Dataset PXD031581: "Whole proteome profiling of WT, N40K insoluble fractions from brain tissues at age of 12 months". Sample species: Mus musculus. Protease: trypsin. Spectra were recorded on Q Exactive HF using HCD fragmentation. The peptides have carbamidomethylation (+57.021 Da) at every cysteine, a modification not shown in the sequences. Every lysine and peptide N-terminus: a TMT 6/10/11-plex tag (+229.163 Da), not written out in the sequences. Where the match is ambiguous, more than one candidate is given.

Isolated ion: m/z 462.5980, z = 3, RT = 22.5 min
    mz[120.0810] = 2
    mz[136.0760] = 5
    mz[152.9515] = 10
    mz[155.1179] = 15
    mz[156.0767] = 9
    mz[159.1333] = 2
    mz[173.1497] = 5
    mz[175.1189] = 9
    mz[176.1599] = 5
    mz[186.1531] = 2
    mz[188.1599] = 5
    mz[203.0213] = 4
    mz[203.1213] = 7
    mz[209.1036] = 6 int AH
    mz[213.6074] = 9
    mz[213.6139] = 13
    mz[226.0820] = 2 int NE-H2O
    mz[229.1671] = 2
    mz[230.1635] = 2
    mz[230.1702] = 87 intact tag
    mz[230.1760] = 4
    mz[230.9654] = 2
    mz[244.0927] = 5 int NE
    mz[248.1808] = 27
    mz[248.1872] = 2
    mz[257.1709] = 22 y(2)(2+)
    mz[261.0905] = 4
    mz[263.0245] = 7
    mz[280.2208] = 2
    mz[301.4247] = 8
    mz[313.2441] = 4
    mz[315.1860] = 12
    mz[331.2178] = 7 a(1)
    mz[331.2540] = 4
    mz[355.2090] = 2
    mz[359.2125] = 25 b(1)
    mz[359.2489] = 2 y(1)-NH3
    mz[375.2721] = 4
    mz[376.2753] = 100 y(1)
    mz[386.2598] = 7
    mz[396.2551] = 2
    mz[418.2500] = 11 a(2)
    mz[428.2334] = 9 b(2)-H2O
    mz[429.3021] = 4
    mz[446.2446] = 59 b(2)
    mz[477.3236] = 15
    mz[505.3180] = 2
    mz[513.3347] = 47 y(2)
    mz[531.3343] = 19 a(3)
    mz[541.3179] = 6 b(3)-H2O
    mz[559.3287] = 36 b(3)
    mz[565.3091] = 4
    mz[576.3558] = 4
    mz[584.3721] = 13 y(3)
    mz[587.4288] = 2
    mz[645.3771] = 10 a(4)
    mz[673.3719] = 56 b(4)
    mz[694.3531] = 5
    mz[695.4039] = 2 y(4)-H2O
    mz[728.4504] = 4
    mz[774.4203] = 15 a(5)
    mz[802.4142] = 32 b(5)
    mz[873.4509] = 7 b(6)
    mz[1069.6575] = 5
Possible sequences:
- ESLNEAHK	0.99
Mass error: +0.4 ppm
Matched intensity: 70%
Bonds covered: 7 of 7
Protein's organism: Mus musculus
Precursor neutral mass: 1384.772 Da
Stretches of unproven order: none